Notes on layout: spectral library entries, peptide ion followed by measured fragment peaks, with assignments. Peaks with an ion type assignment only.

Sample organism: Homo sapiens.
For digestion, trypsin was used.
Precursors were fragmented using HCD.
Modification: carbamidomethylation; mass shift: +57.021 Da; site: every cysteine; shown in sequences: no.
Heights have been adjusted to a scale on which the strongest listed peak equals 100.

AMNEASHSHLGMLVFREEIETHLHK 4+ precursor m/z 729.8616
110.071 ... 52 immonium H,
175.090 ... 96 a2+,
203.084 ... 35 b2+,
216.097 ... 8 internal NE-CO,
225.097 ... 11 internal SH,
244.092 ... 20 internal NE,
246.091 ... 8 internal MN,
251.150 ... 8 internal HL,
266.161 ... 25 y2-H2O+,
284.171 ... 49 y2+,
315.130 ... 7 internal NEA,
317.127 ... 12 b3+,
397.254 ... 11 y3+,
483.198 ... 18 b9++,
539.741 ... 9 b10++,
568.250 ... 11 b11++,
635.360 ... 10 y5+,
725.605 ... 13 p-NH3++++,
725.857 ... 10 p-NH3++++ M+1,
769.408 ... 16 y12++,
771.734 ... 11 y19+++,
800.745 ... 19 y20+++,
824.424 ... 39 y21+++,
825.947 ... 12 y13++,
826.453 ... 14 y13++ M+1,
867.440 ... 23 y22+++,
891.462 ... 12 y14++,
905.455 ... 100 y23+++,
910.972 ... 9 y15-H2O++,
919.981 ... 46 y15++,
965.395 ... 8 b9+,
976.521 ... 17 y16++,
977.024 ... 24 y16++ M+1,
1045.051 ... 18 y17++,
1088.568 ... 20 y18++
Assignment confidence: almost certain

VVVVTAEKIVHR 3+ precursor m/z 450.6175
145.099 ... 3 internal TA-CO,
171.151 ... 91 a2+,
173.094 ... 4 internal TA,
173.130 ... 1 internal VT-CO,
175.120 ... 13 y1+,
183.115 ... 1 internal VT-H2O,
199.146 ... 46 b2+,
201.125 ... 2 internal VT,
282.183 ... 3 internal VVT-H2O,
295.154 ... 2 y2-NH3+,
298.215 ... 4 b3+,
300.194 ... 4 internal VVT,
302.137 ... 3 internal TAE,
312.180 ... 7 y2+,
326.720 ... 4 y5++,
353.221 ... 4 internal EKI-H2O,
371.231 ... 2 internal EKI,
382.234 ... 3 y6-H2O++,
391.241 ... 4 y6++,
401.206 ... 3 internal VTAE,
411.250 ... 14 y3+,
426.759 ... 12 y7++,
468.280 ... 3 y8-H2O++,
468.777 ... 4 y8-H2O++ M+1,
477.284 ... 58 y8++,
517.814 ... 5 y9-H2O++,
524.335 ... 16 y4+,
526.819 ... 43 y9++,
567.348 ... 8 y10-H2O++,
576.353 ... 100 y10++,
617.378 ... 1 y11-NH3++,
625.888 ... 22 y11++,
652.431 ... 16 y5+,
781.474 ... 14 y6+,
852.511 ... 14 y7+,
953.560 ... 29 y8+,
1052.627 ... 4 y9+
Assignment confidence: almost certain

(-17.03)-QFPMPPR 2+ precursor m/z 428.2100
120.081 ... 6 immonium F,
158.092 ... 1 y1-NH3+,
175.119 ... 20 y1+,
201.105 ... 26 internal PM-CO,
229.100 ... 11 internal PM,
231.112 ... 13 a2+,
255.144 ... 2 y2-NH3+,
259.107 ... 2 b2+,
272.171 ... 7 y2+,
299.162 ... 13 y5++,
351.213 ... 7 y3-H2O+,
352.195 ... 4 y3-NH3+,
356.159 ... 23 b3+,
369.223 ... 100 y3+,
500.263 ... 17 y4+,
597.316 ... 19 y5+
Assignment confidence: almost certain

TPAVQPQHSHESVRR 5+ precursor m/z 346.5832
110.072 ... 100 immonium H,
141.103 ... 21 internal PA-CO,
169.098 ... 55 internal PA,
171.113 ... 65 a2+,
175.120 ... 46 y1+,
181.098 ... 11 b2-H2O+,
199.108 ... 46 b2+,
225.098 ... 16 internal HS,
226.119 ... 18 internal QP,
252.136 ... 22 b3-H2O+,
259.164 ... 24 y4++,
268.167 ... 15 internal PAV,
270.145 ... 96 b3+,
336.510 ... 38 y8+++,
341.218 ... 16 a4+,
369.214 ... 54 b4+,
392.214 ... 37 y6++,
411.544 ... 69 y10+++,
435.733 ... 93 y7++,
495.752 ... 14 y8-NH3++,
504.259 ... 90 y8++,
559.781 ... 24 y9-NH3++,
568.290 ... 21 y9++,
616.817 ... 17 y10++
Assignment confidence: almost certain